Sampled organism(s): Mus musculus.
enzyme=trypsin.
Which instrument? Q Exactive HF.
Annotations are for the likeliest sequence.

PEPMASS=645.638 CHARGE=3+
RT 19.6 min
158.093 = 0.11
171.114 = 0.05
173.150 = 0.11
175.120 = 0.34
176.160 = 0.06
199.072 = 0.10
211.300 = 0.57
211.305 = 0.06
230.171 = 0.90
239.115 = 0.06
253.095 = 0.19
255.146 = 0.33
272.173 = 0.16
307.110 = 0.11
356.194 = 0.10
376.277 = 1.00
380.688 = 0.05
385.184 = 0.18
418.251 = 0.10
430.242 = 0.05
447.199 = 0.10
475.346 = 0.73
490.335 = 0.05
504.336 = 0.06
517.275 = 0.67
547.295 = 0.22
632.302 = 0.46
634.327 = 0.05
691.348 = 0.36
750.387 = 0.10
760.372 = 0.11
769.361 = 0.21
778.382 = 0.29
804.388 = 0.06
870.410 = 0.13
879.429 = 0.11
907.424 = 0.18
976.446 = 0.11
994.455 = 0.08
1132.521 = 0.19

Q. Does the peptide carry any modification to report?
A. Yes. To be listed: a TMT 6/10/11-plex tag on the N-terminus.

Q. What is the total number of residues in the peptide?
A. 17 residues in total.

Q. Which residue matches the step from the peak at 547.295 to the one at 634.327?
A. They sit 87.032 apart, and that matches serine (S) (residue mass 87.032).

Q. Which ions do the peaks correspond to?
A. 158.093 is y1-NH3+ | 175.120 is y1+ | 230.171 is intact tag | 239.115 is int TH | 253.095 is int HD | 255.146 is y2-NH3+ | 272.173 is y2+ | 385.184 is y7++ | 418.251 is b2+ | 430.242 is y4+ | 517.275 is y5+ | 547.295 is b3+ | 632.302 is y6+ | 634.327 is b4+ | 691.348 is b5+ | 750.387 is a6+ | 760.372 is b6-H2O+ | 769.361 is y7+ | 778.382 is b6+ | 870.410 is y8+ | 879.429 is a7+ | 907.424 is b7+ | 976.446 is b8-H2O+ | 994.455 is b8+

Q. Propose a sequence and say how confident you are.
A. [TMT6plex]-STESGSESATHDSSAPR
P(correct): 0.99
Lower-ranked matches: none

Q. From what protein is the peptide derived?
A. Small ribosomal subunit protein bS1m (Mrps28, Q9CY16), residues 30 to 46.

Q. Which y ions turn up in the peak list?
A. y1, y2, y4, y5, y6, y7 and y8.

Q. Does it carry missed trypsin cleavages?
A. No, none.

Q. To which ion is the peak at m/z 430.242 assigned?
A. That's y4+ at m/z 430.242, in other words the last 4 residues (SAPR), charge 1+.